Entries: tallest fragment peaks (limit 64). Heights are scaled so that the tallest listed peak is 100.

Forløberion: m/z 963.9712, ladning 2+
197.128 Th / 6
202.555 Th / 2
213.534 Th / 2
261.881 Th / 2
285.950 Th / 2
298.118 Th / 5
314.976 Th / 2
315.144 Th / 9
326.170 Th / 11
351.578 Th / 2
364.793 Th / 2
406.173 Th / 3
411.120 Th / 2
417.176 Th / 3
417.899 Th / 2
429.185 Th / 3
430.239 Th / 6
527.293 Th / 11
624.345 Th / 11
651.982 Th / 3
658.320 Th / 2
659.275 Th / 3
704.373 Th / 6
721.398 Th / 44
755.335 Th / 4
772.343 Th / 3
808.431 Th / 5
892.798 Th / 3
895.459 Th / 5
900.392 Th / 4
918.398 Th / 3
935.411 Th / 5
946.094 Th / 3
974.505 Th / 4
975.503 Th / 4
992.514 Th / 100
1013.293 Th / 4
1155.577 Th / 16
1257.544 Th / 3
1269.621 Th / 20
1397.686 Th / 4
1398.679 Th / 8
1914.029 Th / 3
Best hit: ITEWQNYPSSPPPPSAR
Match probability: 99%
Runners-up: nothing close
PTMs: none; Formula: C87H127N23O27; Theoretical neutral mass: 1925.9272 Da; Backbone bonds with an ion: 10 of 16; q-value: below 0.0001; Source protein: Putative exocyst complex component sec3 protein (CTHT_0043330, G0S8T7); Protein's organism: Chaetomium thermophilum; Observed mass: 1925.928 Da; Residues whose order the peaks leave open: I1-W4, P14-R17
Interpreted peaks: 430.239 [y4] | 527.293 [y5] | 624.345 [y6] | 721.398 [y7] | 808.431 [y8] | 895.459 [y9] | 992.514 [y10] | 1155.577 [y11] | 1269.621 [y12] | 1397.686 [y13] | 658.320 [b5] | 704.373 [y7-NH3] | 974.505 [y10-H2O] | 197.128 [b2-H2O] | 326.170 [b3-H2O] | 755.335 [b6-NH3] | 918.398 [b7-NH3] | 315.144 [internal-WQ] | 406.173 [internal-QNY] | 417.176 [internal-TEW] | 429.185 [internal-WQN] | 975.503 [y10-H2O iso1]

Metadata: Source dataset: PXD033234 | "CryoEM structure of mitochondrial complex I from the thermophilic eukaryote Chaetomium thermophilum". The sample analysed here came from Thermochaetoides thermophila. The sample: material: purified mitochondrial complex I. The protease used was trypsin. For these measurements the instrument was Orbitrap Fusion Lumos and fragmentation was done by HCD.